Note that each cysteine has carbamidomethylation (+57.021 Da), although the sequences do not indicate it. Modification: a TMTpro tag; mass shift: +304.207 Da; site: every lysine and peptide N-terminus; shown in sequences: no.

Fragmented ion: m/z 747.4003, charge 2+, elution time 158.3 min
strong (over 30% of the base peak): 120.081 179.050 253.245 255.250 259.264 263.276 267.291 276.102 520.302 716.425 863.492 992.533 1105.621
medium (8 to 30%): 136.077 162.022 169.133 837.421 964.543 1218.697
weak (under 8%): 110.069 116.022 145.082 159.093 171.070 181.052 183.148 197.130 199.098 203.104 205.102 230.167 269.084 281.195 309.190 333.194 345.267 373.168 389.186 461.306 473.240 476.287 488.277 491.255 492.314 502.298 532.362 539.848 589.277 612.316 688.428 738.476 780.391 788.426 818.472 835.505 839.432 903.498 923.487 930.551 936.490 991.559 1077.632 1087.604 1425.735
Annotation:
ion	m/z
y1	179.050
y2	276.102
y3	389.186
b2	520.302
b4	716.425
b5	863.492
b6	992.533
b7	1105.621
b8	1218.697
b2-H2O	502.298
b7-H2O	1087.604
a2	492.314
a4	688.428
a6	964.543
a7	1077.632
int. PV-CO	169.133
int. PV	197.130
int. PVFE	473.240
Imm-F	120.081
Call: NTPVFELLPC
Estimated probability: 0.99
Modified residues: only the fixed ones; Molecular formula: C62[13C]7H109N13[15N]2O19S; Error: -4.0 ppm; Bonds covered: 7 of 9; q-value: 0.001; Protein match: Aladin (Aaas, G3HV48); Neutral mass: 1492.786 Da; Specificity: one end was not made by the enzyme

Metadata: This sample is of Cricetulus griseus origin. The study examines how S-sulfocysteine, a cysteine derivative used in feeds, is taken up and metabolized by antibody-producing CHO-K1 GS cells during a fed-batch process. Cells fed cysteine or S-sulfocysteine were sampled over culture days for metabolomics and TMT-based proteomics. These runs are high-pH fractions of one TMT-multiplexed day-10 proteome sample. The sample: run type: fraction series; strain: CHO-K1 GS; material: cells; extract: tryptic peptides, high pH reversed-phase fraction; fraction: fraction 3. Proteolysis: trypsin. The instrument in this experiment was timsTOF Pro.